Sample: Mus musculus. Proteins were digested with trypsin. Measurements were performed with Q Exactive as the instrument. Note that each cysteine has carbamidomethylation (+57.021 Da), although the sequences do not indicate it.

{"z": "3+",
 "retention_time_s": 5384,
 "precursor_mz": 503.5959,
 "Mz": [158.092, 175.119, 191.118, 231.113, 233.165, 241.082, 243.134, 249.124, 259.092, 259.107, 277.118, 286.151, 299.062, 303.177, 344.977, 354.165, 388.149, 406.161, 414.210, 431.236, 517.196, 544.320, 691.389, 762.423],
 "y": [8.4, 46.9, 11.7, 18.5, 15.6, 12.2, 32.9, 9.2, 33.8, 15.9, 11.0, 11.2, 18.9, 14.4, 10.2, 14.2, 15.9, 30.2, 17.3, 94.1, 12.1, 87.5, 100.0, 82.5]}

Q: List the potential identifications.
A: EFEELVAFIQQR
Estimated probability: 99%

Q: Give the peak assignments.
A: 175.119 y1 +R, 303.177 y2 +Q, 431.236 y3 +Q, 544.320 y4 +I, 691.389 y5 +F, 762.423 y6 +A, 277.118 b2 +EF, 406.161 b3 +E, 158.092 y1-17, 286.151 y2-17, 414.210 y3-17, 259.107 b2-18, 388.149 b3-18, 517.196 b4-18, 249.124 a2, 241.082 int. EE-18, 243.134 int. EL, 259.092 int. EE

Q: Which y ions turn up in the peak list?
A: y1, y2, y3, y4, y5 and y6.

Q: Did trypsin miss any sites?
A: No site was missed.

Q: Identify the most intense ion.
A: That peak, m/z 691.389, is y5: the last 5 residues (FIQQR), charge 1+.

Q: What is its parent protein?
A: Titin (Ttn, A2ASS6), residues 9526 to 9537.